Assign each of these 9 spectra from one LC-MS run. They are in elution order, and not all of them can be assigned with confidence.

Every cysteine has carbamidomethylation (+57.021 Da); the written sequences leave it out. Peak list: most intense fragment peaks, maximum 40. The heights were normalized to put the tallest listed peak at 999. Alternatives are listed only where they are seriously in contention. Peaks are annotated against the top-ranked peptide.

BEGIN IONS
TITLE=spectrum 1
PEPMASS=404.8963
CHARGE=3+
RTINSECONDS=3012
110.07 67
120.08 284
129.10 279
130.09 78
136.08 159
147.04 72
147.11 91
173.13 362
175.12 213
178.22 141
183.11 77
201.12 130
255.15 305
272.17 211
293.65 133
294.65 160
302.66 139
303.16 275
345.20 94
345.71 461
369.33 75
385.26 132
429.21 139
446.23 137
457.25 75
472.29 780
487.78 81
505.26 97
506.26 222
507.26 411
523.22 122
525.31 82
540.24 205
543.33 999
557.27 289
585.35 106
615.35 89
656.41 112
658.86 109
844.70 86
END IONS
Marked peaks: 175.12 (y1); 272.17 (y2); 385.26 (y3); 472.29 (y4); 543.33 (y5); 656.41 (y6); 201.12 (b2); 429.21 (b4); 557.27 (b5); 255.15 (y2-NH3); 525.31 (y5-H2O); 183.11 (b2-H2O); 540.24 (b5-NH3); 173.13 (a2)
Putative IDs:
  LSNNQLASLPR (very strong, 99%)
Cleavages seen: 8 of 10

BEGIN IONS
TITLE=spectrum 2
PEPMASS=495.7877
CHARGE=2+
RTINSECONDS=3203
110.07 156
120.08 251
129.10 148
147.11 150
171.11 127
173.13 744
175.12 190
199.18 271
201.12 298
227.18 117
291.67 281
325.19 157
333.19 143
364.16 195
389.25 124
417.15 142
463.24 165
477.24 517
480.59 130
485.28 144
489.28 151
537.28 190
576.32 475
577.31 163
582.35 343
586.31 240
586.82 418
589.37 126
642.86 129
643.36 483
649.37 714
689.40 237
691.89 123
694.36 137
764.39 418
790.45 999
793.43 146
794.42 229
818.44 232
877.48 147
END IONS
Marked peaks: 147.11 (y1); 364.16 (y3); 463.24 (y4); 576.32 (y5); 689.40 (y6); 790.45 (y7); 201.12 (b2); 129.10 (y1-H2O); 173.13 (a2)
Putative IDs:
  TVTLLVCGK (very strong, 99%)
Cleavages seen: 6 of 8

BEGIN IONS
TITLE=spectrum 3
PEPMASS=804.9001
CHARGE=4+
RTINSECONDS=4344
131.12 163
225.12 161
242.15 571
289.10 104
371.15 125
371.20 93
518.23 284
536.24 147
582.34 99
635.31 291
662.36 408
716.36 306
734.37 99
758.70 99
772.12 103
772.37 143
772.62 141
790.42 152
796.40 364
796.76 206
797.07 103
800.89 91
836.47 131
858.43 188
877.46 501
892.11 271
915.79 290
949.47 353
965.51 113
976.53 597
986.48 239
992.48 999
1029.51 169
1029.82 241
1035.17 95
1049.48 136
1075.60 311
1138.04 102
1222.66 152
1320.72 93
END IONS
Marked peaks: 716.36 (y12 2+); 758.70 (y19 3+); 796.40 (y20 3+); 858.43 (y21 3+); 892.11 (y22 3+); 915.79 (y23 3+); 949.47 (y24 3+); 992.48 (y25 3+); 1035.17 (y26 3+); 242.15 (b2); 371.20 (b3); 225.12 (b2-NH3)
Putative IDs:
  LQETATWLLSQQRDDGPFHDPCPVIHR (strong, 90%)
Cleavages seen: 9 of 26

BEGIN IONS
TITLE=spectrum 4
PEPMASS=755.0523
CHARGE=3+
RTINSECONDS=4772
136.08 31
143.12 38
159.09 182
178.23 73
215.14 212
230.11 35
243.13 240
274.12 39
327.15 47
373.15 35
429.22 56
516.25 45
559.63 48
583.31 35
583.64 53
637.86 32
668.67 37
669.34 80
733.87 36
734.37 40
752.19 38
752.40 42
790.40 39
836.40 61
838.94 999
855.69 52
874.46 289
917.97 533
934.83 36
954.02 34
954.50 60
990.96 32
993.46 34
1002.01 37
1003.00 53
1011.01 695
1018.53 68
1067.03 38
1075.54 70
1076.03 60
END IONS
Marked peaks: 669.34 (y12 2+); 733.87 (y13 2+); 790.40 (y14 2+); 838.94 (y15 2+); 874.46 (y16 2+); 917.97 (y17 2+); 1011.01 (y18 2+); 243.13 (b2); 429.22 (b3); 516.25 (b4); 1002.01 (y18-H2O 2+); 215.14 (a2); 274.12 (int WS); 136.08 (imm. Y); 159.09 (imm. W); 734.37 (y13 2+ isotope)
Putative IDs:
  LEWSAPLESGGREDLTYALR (strong, 90%)
Cleavages seen: 7 of 19

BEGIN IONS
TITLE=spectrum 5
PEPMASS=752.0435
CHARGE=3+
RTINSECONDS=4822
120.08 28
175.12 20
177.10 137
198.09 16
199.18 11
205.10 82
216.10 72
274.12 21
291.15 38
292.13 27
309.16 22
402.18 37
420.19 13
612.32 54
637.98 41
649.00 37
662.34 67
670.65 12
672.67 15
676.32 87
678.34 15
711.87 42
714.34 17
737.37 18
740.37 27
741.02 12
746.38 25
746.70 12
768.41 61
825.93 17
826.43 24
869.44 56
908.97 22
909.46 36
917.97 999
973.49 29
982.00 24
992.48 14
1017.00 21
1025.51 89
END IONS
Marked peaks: 175.12 (y1); 662.34 (y13 2+); 711.87 (y14 2+); 768.41 (y15 2+); 825.93 (y16 2+); 869.44 (y17 2+); 917.97 (y18 2+); 982.00 (y19 2+); 1025.51 (y20 2+); 205.10 (b2); 292.13 (b3); 420.19 (b4); 908.97 (y18-H2O 2+); 909.46 (y18-NH3 2+); 973.49 (y19-NH3 2+); 1017.00 (y20-NH3 2+); 274.12 (b3-H2O); 402.18 (b4-H2O); 177.10 (a2); 198.09 (int SQ-H2O); 216.10 (int SQ); 120.08 (imm. F); 826.43 (y16 2+ isotope)
Putative IDs:
  GFSQPSDLVGVFSCVGGAGTRR (strong, 90%)
Cleavages seen: 9 of 21

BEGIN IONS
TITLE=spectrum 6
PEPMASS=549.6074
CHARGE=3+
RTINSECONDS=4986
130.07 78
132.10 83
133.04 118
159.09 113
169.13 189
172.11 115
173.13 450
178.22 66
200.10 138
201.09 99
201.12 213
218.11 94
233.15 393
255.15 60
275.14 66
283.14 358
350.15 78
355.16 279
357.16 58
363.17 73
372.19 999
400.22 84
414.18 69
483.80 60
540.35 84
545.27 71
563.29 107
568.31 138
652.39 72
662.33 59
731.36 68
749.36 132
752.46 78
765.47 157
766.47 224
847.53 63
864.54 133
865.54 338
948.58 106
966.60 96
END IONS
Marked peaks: 218.11 (y2); 275.14 (y3); 372.19 (y4); 568.31 (y6); 201.12 (b2); 400.22 (b4); 563.29 (b5); 749.36 (b6); 200.10 (y2-H2O); 201.09 (y2-NH3); 355.16 (y4-NH3); 545.27 (b5-H2O); 731.36 (b6-H2O); 173.13 (a2); 283.14 (int PGQ); 350.15 (int YW); 363.17 (int AQY); 414.18 (int GCPV); 133.04 (imm. C(cam)); 159.09 (imm. W)
Putative IDs:
  SIAQYWLGCPVPGQA (very strong, 99%)
Cleavages seen: 8 of 14

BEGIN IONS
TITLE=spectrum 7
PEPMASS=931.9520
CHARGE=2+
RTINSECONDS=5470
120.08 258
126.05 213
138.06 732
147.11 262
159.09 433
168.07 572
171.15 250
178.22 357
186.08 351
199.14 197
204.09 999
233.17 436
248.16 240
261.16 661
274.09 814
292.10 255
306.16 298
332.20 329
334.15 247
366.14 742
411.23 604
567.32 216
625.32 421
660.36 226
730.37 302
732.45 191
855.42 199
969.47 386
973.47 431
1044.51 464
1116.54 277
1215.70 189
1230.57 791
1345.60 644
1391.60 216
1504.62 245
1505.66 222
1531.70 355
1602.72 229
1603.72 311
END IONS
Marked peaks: 147.11 (y1); 625.32 (y5); 855.42 (y7); 969.47 (y8); 1116.54 (y9); 1230.57 (y10); 1345.60 (y11); 1531.70 (y12); 1602.72 (y13); 261.16 (b2); 332.20 (b3); 1603.72 (b13); 233.17 (a2); 120.08 (imm. F); 159.09 (imm. W)
Putative IDs:
  LFAWDNFNMVSYDIK (strong, 90%)
Cleavages seen: 10 of 14

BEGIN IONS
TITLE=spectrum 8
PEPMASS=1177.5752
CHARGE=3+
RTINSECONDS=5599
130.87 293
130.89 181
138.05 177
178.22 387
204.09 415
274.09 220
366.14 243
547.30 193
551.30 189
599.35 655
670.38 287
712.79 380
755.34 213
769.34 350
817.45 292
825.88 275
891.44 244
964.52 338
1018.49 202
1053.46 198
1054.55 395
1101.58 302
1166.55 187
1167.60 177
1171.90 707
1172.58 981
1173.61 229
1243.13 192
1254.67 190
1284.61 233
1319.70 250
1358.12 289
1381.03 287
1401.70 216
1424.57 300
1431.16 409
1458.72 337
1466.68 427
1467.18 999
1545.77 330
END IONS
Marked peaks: 599.35 (y5); 670.38 (y6); 817.45 (y7); 964.52 (y8); 1101.58 (y9); 551.30 (y9 2+); 1319.70 (y11); 891.44 (y15 2+); 1284.61 (y22 2+); 1424.57 (b12); 712.79 (b12 2+); 769.34 (b13 2+); 825.88 (b14 2+); 1431.16 (b24 2+); 1466.68 (b25 2+); 1171.90 (p-NH3 3+); 1467.18 (b25 2+ isotope)
Putative IDs:
  VTYDVNRDDACDLLVANNYFAHFFAPQNLK (strong, 90%)
Cleavages seen: 11 of 29

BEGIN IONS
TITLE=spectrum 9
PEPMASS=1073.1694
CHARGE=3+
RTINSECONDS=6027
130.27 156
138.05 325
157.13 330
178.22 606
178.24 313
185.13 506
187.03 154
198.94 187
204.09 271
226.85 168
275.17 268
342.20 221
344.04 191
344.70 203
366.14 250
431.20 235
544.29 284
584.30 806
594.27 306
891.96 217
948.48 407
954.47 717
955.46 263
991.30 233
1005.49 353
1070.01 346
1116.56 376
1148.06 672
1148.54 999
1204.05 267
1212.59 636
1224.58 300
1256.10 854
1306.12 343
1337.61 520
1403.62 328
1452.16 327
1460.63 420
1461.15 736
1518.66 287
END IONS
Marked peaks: 275.17 (y2); 584.30 (y5); 954.47 (y8); 1005.49 (y17 2+); 1070.01 (y18 2+); 1148.06 (y20 2+); 1256.10 (y22 2+); 1337.61 (y23 2+); 1460.63 (y25 2+); 185.13 (b2); 544.29 (b5); 1204.05 (y21-NH3 2+); 1452.16 (y25-NH3 2+); 157.13 (a2); 342.20 (int LID)
Putative IDs:
  ALIDMYSEGVEDLGEMIM[Oxidation]HLPLCPPDQK (weak, 60%)
  ALIDMYSEGVEDLGEM[Oxidation]IMHLPLCPPDQK (very weak, 30%)

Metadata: Proteins were subjected to digestion with trypsin. Instrument: Orbitrap Fusion Lumos (fragmentation by HCD).